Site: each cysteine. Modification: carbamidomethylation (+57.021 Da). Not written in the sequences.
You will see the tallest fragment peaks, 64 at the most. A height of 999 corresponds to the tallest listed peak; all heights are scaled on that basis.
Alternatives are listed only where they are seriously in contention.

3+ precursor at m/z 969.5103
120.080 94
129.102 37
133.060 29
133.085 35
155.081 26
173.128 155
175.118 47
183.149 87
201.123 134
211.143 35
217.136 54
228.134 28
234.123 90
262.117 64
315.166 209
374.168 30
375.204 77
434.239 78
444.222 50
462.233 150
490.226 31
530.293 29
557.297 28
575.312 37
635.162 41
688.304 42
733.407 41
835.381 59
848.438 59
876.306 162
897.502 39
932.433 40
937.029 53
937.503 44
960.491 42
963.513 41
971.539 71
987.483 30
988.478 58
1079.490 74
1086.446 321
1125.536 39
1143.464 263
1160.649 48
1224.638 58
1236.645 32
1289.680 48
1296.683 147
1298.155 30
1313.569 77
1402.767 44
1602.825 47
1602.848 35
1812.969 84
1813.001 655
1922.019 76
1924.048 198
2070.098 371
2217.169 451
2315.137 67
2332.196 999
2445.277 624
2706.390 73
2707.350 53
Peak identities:
175.12	y1
848.44	y8
1160.65	y11
1602.85	y15
1813.00	y17
2070.10	y19
2217.17	y20
2332.20	y21
2445.28	y22
1296.68	y23^2
2706.39	y24
201.12	b2
315.17	b3
462.23	b4
575.31	b5
1924.05	y18-17
444.22	b4-18
173.13	a2
434.24	a4
963.51	precursor-18^3
183.15	internal PI-28
211.14	internal PI
228.13	internal LN
234.12	internal NF-28
262.12	internal NF
375.20	internal LNF
490.23	internal NFLD
120.08	imm. F
Hits: {"SLNFLDFEQPIAELEAKIDSLTAVSR": "99%"}
Elemental formula: C130H208N32O43
Precursor mass error: +0.6 ppm
Intensity explained: 69%
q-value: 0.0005
Measured neutral mass: 2905.509 Da

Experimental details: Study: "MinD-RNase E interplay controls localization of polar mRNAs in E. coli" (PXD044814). The sample analysed here came from Escherichia coli. Conditions of this sample: strain: chi1488 (minicell-producing); material: minicells (cell poles); extract: anti-GFP pull-down of MS2-GFP-bound RNA, on-bead tryptic digest. Proteolysis: trypsin. Note that the instrument was Q Exactive Plus. Fragment peaks have been charge-reduced to 1+ wherever their charge could be determined.